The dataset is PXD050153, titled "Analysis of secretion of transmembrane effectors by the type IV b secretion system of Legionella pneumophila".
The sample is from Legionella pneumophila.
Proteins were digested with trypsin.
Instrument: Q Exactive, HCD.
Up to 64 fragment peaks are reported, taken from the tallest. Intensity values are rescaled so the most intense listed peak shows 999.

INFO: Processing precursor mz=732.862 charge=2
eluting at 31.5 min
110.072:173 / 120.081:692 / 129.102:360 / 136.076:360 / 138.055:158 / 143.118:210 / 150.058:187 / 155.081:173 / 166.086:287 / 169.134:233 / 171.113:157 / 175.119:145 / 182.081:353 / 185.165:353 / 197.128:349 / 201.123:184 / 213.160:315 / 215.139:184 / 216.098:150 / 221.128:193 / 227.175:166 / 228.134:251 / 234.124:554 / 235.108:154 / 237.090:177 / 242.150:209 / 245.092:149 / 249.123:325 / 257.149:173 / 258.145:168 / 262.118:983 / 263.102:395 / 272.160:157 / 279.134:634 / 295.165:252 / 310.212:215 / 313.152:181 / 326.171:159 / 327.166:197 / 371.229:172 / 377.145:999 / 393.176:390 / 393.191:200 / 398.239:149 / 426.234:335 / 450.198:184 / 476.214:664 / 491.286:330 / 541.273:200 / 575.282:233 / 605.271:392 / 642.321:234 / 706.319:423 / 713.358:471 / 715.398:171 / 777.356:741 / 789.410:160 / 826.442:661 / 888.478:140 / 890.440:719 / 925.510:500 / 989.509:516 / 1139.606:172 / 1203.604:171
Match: NFDVVIATPDAM[Oxidation]R (99%)
Calculated mass: 1463.7079 Da
Explained intensity: 49%
Bond coverage: 9 of 12
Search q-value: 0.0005
Protein's organism: Legionella pneumophila
Termini: one end was not made by the enzyme
Order not fixed by the main ion series: N1-F2, P9-D10, A11-M12
Marked peaks: 120.081 imm(F), 175.119 y1, 234.124 a2, 245.092 b2-NH3, 262.118 b2, 377.145 b3, 393.191 y3, 476.214 b4, 541.273 y5-CH4SO, 575.282 b5, 605.271 y5, 642.321 y6-CH4SO, 706.319 y6, 713.358 y7-CH4SO, 777.356 y7, 826.442 y8-CH4SO, 890.440 y8, 925.510 y9-CH4SO, 989.509 y9, 1139.606 y11-CH4SO, 1203.604 y11